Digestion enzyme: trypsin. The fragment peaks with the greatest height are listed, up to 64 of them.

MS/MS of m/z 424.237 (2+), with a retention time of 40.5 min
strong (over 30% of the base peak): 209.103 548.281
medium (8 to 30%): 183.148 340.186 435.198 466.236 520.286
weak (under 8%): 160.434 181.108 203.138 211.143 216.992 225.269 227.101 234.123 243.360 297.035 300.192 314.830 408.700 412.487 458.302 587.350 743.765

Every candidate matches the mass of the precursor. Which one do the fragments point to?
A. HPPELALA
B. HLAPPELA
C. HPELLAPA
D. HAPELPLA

HAPELPLA, labeled D. Match counts for b and y ions: 1 for A, 1 for B, 0 for C and 5 for D.

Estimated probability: 95%
Fragment ions:
  181.108 a2
  183.148 internal LP-CO
  203.138 y2
  209.103 b2
  211.143 internal LP
  227.101 internal PE
  300.192 y3
  340.186 internal PEL
  435.198 b4
  520.286 a5
  548.281 b5